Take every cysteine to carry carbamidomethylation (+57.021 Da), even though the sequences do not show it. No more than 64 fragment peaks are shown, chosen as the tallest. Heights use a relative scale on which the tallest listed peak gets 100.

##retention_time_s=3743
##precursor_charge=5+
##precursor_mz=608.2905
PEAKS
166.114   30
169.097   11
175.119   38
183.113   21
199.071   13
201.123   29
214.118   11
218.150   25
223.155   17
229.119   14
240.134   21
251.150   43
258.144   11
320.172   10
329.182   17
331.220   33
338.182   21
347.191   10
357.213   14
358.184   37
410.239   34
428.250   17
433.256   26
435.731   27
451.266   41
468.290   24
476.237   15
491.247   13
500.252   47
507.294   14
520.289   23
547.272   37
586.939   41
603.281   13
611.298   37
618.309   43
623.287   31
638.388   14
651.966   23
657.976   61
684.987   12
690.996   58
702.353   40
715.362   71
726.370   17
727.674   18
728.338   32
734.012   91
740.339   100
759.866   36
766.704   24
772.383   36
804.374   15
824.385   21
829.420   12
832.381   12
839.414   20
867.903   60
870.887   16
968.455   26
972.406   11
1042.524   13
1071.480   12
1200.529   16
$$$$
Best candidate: HLSLCEVEVNVGSRPDMDEHLSSDRR
Probability correct: 0.90
Not ruled out: none in contention
PTMs: only the fixed ones; Elemental formula: C123H201N41O45S2; Precursor mass error: +0.6 ppm; Intensity explained: 34%; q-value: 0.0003; From protein: Uncharacterized protein isoform X1 (LOC106605344, A0A1S3RWS0); Residues: 314-339; Taxon: Salmo salar; Precursor neutral mass: 3036.416 Da
Matched peaks: 166.114 = y(2)^2 | 175.119 = y(1) | 223.155 = a(2) | 251.150 = b(2) | 320.172 = b(3)-H2O | 331.220 = y(2) | 338.182 = b(3) | 433.256 = b(4)-H2O | 435.731 = y(7)^2 | 451.266 = b(4) | 491.247 = y(8)-H2O^2 | 500.252 = y(8)^2 | 603.281 = y(5)-NH3 | 611.298 = b(5) | 623.287 = y(10)^2 | 740.339 = b(6) | 766.704 = y(20)^3 | 839.414 = b(7) | 870.887 = y(15)-NH3^2 | 968.455 = b(8)

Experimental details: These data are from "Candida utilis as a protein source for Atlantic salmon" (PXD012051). Species of origin: Salmo salar. The sample: material: blood plasma. The proteins underwent trypsin digestion. These spectra were measured on Q Exactive.